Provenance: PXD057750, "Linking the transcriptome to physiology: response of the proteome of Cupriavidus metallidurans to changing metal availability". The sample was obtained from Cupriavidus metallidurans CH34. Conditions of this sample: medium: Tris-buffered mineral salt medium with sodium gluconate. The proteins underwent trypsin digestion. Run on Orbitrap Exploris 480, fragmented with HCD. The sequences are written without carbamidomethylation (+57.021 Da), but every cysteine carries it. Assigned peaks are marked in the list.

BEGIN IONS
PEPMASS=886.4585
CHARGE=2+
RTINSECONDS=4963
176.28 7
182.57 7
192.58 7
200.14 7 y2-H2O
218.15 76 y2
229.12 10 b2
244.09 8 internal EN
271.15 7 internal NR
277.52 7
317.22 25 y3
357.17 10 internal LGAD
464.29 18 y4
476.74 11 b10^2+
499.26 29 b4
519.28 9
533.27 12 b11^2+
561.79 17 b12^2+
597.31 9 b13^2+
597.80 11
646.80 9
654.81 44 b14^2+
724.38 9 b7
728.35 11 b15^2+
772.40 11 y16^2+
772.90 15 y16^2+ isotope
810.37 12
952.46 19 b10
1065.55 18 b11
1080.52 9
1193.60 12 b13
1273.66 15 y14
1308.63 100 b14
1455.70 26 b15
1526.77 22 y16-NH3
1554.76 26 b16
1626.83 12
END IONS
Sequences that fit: {"VENRPGAGGNLGADFVAK": 0.99}
PTMs: none; Formula: C76H122N24O25; Calculated monoisotopic mass: 1770.9013 Da; Mass error: +0.6 ppm; Explained intensity: 86%; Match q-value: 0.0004; Protein's organism: Cupriavidus metallidurans; Precursor neutral mass: 1770.902 Da; Residues whose order the peaks leave open: V1-E2, N3-R4, P5-A7, G8-N10, A17-K18